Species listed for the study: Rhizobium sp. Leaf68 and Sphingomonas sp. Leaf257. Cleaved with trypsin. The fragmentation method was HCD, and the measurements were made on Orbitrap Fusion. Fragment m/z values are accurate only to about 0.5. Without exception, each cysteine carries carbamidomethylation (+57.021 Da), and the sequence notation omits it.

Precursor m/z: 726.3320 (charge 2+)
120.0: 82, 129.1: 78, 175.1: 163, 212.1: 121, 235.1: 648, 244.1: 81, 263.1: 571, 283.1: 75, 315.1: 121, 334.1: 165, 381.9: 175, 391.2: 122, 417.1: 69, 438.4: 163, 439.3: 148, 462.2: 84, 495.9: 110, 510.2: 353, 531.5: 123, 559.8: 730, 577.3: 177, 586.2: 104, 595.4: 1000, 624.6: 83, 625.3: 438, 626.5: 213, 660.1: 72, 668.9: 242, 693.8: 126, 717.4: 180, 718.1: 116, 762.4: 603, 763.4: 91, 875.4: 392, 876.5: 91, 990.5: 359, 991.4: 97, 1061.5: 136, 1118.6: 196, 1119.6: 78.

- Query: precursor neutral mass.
  The calculation (m/z − 1.00728) × 2 returns 1450.649 Da.

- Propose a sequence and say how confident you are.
  DFAGADLHDATYR
Probability: 99%
Close rivals: none in contention

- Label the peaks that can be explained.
  m/z 175.1: y1
m/z 510.2: y4
m/z 625.3: y5
m/z 762.4: y6
m/z 381.9: y6++
m/z 875.4: y7
m/z 438.4: y7++
m/z 990.5: y8
m/z 495.9: y8++
m/z 1061.5: y9
m/z 531.5: y9++
m/z 1118.6: y10
m/z 559.8: y10++
m/z 595.4: y11++
m/z 668.9: y12++
m/z 263.1: b2
m/z 334.1: b3
m/z 391.2: b4
m/z 462.2: b5
m/z 577.3: b6
m/z 660.1: y12-H2O++
m/z 235.1: a2
m/z 717.4: parent-H2O++
m/z 120.0: Imm-F
m/z 626.5: y5 M+1
m/z 763.4: y6 M+1
m/z 876.5: y7 M+1
m/z 991.4: y8 M+1
m/z 1119.6: y10 M+1

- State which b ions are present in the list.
  b2, b3, b4, b5 and b6.

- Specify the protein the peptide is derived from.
  Lycopene beta-cyclase CrtY (crtY, A0ABU5LMS1, Sphingomonas sanguinis), residues 295 to 307 (not unique: other genes encoding it, 3).

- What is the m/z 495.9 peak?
  The ion y8++ accounts for m/z 495.9: the last 8 residues (DLHDATYR), charge 2+.

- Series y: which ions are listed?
  y1, y4, y5, y6, y7, y8, y9, y10, y11 and y12.